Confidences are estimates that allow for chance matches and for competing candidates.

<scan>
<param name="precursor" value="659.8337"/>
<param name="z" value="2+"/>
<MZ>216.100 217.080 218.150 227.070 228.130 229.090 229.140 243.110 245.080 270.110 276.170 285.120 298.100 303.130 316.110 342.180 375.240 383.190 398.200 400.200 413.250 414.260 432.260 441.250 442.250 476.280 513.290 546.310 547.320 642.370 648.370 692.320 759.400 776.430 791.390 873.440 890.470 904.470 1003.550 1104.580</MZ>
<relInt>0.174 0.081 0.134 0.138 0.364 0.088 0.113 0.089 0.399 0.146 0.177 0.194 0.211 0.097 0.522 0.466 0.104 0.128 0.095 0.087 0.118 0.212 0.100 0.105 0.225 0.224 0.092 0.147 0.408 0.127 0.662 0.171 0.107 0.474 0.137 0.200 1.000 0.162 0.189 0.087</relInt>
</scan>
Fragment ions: 276.170 -> y2, 375.240 -> y3, 476.280 -> y4, 547.320 -> y5, 648.370 -> y6, 776.430 -> y7, 890.470 -> y8, 1003.550 -> y9, 245.080 -> b2, 316.110 -> b3, 759.400 -> y7-NH3, 873.440 -> y8-NH3, 227.070 -> b2-H2O, 298.100 -> b3-H2O, 217.080 -> a2, 243.110 -> internal NQ
Proposed peptides:
1. EDALNQTATVTR	high, 99%
PTMs: none
Chemical formula: C53H91N17O22
Precursor mass error: +0.3 ppm
Bond coverage: 9 of 11
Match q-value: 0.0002
Peptide ends: one end was not made by the enzyme
Order not shown by the fragments: E1-D2, T11-R12

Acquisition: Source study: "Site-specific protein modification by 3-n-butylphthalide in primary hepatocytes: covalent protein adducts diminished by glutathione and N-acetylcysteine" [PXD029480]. organism=Rattus norvegicus. enzyme=trypsin. Recorded on Q Exactive HF-X.